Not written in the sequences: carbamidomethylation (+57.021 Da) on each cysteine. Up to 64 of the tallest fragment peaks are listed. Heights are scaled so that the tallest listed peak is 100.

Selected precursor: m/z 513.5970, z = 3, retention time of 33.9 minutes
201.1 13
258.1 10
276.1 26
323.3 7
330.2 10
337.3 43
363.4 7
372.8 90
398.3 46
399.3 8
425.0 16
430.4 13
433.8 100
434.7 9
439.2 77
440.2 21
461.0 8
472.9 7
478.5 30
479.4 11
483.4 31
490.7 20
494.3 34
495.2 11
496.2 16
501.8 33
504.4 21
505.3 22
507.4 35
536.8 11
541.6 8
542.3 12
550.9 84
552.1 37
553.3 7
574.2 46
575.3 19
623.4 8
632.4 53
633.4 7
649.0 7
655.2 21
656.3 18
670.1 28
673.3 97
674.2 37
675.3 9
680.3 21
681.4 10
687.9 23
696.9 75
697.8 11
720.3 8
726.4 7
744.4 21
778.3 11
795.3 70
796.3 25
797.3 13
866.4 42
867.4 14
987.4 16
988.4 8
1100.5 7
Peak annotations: 201.1: b2 | 258.1: y2-H2O | 276.1: y2 | 330.2: b3-H2O | 337.3: b6++ | 372.8: b7++ | 398.3: y6++ | 430.4: b8++ | 433.8: y7++ | 439.2: y3 | 440.2: y3 M+1 | 483.4: y8++ | 494.3: b9++ | 507.4: parent-H2O+++ | 541.6: b10-H2O++ | 550.9: b10++ | 552.1: y4 | 553.3: y4 M+1 | 574.2: b5 | 575.3: b5 M+1 | 623.4: b11-H2O++ | 632.4: b11++ | 670.1: y11++ | 673.3: b6 | 674.2: b6 M+1 | 680.3: y5 | 681.4: y5 M+1 | 687.9: b12-H2O++ | 696.9: b12++ | 726.4: b7-H2O | 744.4: b7 | 778.3: y6-NH3 | 795.3: y6 | 796.3: y6 M+1 | 866.4: y7 | 867.4: y7 M+1 | 987.4: b9 | 988.4: b9 M+1 | 1100.5: b10
Match: LSFPEVADQLYEK (very strong, 99%)
PTMs: none; Formula: C71H107N15O23; Theoretical neutral mass: 1537.7664 Da; Precursor mass error: +1.8 ppm; Matched intensity: 79%; Bonds covered: 9 of 12; Protein's organism: Eubacterium limosum; Neutral mass: 1537.769 Da; Order taken from the database: L1-S2, F3-E5

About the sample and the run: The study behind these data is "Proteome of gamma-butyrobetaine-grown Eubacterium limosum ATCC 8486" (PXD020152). Sample origin: Eubacterium limosum. Sample conditions: strain: ATCC 8486; genome: CP019962.1; material: cells; treatment: gamma-butyrobetaine as growth substrate; dose: 50 mM; medium: defined anaerobic low salt medium. Digestion protease: trypsin. The measurements were made on Orbitrap Fusion. MS2 resolution: low (0.5 m/z tolerance).